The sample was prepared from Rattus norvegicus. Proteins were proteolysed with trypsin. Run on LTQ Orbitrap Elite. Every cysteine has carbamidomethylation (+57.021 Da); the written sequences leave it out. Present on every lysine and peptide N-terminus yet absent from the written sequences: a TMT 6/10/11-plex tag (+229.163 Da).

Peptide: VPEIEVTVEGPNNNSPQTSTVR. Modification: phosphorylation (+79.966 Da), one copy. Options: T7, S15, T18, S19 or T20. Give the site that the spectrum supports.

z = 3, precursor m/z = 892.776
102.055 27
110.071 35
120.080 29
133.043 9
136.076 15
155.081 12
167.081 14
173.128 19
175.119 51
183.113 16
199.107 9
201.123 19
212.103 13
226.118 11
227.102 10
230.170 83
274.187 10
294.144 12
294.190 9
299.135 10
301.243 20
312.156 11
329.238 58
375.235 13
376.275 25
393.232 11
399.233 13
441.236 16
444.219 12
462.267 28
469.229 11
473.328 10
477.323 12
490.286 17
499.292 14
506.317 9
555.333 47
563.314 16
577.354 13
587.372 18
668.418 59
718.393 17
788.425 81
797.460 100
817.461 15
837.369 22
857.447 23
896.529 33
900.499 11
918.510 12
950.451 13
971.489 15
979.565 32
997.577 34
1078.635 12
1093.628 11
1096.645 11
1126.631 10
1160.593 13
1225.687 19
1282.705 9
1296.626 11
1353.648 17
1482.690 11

With the modification on S15 there is a fit to y(5) at 563.314 and y(7) at 788.425; with it on T18 there is not. It is S15, and not S19, that fits y(4) at 462.267, y(5) at 563.314 and y(7) at 788.425. It is S15, and not T20, that fits y(4) at 462.267, y(5) at 563.314 and y(7) at 788.425. The modification resides on S15; written in full, VPEIEVTVEGPNNNS[+79.9663]PQTSTVR.

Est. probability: 99%
Peaks accounted for: 175.119: y(1) +R; 274.187: y(2) +V; 375.235: y(3) +T; 462.267: y(4) +S; 563.314: y(5) +T; 788.425: y(7) +PQ; 329.238: b(1) +V; 555.333: b(3) +PE; 668.418: b(4) +I; 797.460: b(5) +E; 896.529: b(6) +V; 997.577: b(7) +T; 1096.645: b(8) +V; 1225.687: b(9) +E; 1282.705: b(10) +G; 857.447: y(8)-H3PO4; 971.489: y(9)-H3PO4; 1296.626: y(12)-H3PO4; 1353.648: y(13)-H3PO4; 1482.690: y(14)-H3PO4; 979.565: b(7)-H2O; 1078.635: b(8)-H2O; 301.243: a(1); 155.081: internal GP; 173.128: internal VT-CO; 183.113: internal VT-H2O; 199.107: internal PE-CO; 201.123: internal VT; 212.103: internal PN; 226.118: internal PQ; 227.102: internal PE; 469.229: internal PEIE; 102.055: immonium E; 230.170: tag ion